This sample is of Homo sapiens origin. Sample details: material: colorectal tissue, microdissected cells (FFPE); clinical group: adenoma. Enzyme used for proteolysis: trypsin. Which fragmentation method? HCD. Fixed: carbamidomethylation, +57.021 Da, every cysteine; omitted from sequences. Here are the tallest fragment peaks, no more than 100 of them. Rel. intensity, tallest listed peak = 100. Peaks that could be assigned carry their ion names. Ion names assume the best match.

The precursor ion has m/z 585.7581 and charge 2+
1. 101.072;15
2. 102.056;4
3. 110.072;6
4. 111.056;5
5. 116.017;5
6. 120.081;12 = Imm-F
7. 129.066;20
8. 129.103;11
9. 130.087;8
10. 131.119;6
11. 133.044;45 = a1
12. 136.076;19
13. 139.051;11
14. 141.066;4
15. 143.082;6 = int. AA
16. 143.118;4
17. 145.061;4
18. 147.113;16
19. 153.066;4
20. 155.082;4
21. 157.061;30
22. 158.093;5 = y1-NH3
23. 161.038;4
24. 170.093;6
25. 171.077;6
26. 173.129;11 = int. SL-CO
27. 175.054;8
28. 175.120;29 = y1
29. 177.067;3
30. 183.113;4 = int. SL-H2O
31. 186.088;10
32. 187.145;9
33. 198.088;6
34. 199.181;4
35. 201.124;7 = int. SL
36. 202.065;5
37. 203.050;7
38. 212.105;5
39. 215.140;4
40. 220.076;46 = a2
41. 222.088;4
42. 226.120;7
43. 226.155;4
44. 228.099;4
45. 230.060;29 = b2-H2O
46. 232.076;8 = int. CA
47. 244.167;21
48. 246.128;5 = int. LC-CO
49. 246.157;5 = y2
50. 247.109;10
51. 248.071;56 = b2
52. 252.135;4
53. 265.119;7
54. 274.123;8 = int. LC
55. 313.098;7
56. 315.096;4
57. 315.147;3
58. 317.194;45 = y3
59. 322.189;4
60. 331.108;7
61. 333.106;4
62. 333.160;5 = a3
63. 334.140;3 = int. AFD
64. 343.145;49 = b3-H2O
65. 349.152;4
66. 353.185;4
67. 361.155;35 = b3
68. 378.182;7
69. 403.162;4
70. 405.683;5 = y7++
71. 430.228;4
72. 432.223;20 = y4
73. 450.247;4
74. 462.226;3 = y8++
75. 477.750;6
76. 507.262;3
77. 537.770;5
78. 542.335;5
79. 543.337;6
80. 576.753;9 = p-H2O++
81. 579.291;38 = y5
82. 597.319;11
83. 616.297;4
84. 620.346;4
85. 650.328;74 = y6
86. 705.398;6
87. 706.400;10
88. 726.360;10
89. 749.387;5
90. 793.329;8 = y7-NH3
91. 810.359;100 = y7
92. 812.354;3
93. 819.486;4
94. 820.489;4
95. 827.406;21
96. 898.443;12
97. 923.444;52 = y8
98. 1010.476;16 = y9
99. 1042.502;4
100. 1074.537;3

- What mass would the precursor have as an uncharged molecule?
  1169.502 Da; that is (m/z − 1.00728) times 2.

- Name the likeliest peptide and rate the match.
  CSLCAFDAAR 0.99

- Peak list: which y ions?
  y1, y2, y3, y4, y5, y6, y7, y8 and y9.

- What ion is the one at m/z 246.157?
  m/z 246.157 corresponds to y2, i.e. the last 2 residues (AR), charge 1+.